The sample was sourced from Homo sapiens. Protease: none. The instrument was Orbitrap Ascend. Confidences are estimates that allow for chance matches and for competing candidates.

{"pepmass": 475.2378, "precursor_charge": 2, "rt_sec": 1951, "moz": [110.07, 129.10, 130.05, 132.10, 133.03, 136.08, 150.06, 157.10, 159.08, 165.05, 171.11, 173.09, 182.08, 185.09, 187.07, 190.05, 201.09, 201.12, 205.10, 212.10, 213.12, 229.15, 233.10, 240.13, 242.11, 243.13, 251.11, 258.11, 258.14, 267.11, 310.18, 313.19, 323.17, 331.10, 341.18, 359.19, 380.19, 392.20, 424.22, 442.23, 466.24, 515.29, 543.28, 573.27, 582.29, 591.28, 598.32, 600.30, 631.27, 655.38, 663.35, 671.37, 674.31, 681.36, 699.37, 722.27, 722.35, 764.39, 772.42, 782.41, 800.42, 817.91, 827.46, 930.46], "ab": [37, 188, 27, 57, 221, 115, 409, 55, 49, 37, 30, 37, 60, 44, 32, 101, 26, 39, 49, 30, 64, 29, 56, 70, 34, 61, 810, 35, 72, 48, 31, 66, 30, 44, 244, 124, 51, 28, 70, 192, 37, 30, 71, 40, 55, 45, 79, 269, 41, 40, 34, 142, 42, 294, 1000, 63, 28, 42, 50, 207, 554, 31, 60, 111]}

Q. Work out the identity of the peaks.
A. 150.06 (y1 +M), 251.11 (y2 +T), 591.28 (y6), 258.14 (b2 +KE), 359.19 (b3 +T), 543.28 (b5 +PS), 600.30 (b6 +G), 699.37 (b7 +V), 800.42 (b8 +T), 233.10 (y2-18), 573.27 (y6-18), 674.31 (y7-18), 240.13 (b2-18), 341.18 (b3-18), 582.29 (b6-18), 681.36 (b7-18), 782.41 (b8-18), 392.20 (b8-17^2+), 515.29 (a5), 671.37 (a7), 772.42 (a8), 466.24 (parent-18^2+), 129.10 (int GV-28), 157.10 (int GV), 185.09 (int PS), 201.12 (int VT), 242.11 (int PSG), 442.23 (int PSGVT)

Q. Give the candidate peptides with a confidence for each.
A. KETPSGVTM
Assignment confidence: 99%

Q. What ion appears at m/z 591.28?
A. The peak at m/z 591.28 is assigned to y6, which represents the last 6 residues (PSGVTM), charge 1+.